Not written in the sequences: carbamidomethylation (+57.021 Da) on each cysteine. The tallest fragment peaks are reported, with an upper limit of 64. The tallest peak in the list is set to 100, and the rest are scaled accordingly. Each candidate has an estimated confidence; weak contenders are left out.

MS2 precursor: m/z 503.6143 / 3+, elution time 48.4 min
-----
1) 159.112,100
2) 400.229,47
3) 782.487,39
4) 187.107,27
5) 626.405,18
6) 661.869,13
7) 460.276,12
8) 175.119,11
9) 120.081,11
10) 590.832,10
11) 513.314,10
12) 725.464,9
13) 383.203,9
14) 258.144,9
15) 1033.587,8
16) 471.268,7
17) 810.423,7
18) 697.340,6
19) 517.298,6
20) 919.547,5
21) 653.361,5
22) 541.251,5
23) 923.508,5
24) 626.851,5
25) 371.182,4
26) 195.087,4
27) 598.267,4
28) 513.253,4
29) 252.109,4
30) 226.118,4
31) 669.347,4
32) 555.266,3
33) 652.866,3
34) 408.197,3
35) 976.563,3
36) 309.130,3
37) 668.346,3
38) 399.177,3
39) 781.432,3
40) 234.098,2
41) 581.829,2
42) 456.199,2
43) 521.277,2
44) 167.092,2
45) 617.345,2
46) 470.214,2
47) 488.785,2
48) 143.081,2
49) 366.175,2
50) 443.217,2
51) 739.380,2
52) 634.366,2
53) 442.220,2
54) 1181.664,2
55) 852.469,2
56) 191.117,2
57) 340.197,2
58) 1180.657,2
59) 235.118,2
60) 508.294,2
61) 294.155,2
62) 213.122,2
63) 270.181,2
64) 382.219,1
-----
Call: SVAAFGGHGVLIPQR (prob. 99%)
PTMs: none; Error: -3.2 ppm; Share of listed intensity explained: 76%; Backbone bonds with an ion: 12 of 14; From protein: Uncharacterized tRNA/rRNA methyltransferase Rv3579c (Rv3579c, P9WFY5); Location: 180-194; Taxon: Mycobacterium tuberculosis; Residues the ladder does not order: S1-V2, P13-Q14
Peaks accounted for: 120.08 imm. F, 143.08 int AA, 159.11 a2, 167.09 int GH-CO, 175.12 y1, 187.11 b2, 195.09 int GH, 226.12 int PQ, 252.11 int GGH, 258.14 b3, 270.18 int GVL, 294.16 int HGV, 309.13 int GGHG, 382.22 y3-H2O, 383.20 y3-NH3, 399.18 int FGGH, 400.23 y3, 442.22 b10++, 460.28 y8++, 488.79 y9++, 513.31 y4, 517.30 y10++, 590.83 y11++, 653.36 y13-NH3++, 661.87 y13++, 725.46 y6, 782.49 y7, 919.55 y8, 976.56 y9, 1033.59 y10, 1180.66 y11, 1181.66 y11 isotope

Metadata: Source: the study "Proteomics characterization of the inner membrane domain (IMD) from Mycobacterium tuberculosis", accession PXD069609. The sample comes from Mycobacterium tuberculosis TBR27. The sample: material: inner membrane domain fraction; medium: Middlebrook 7H9 with OADC. The digesting enzyme was trypsin. Analysis was carried out on Q Exactive.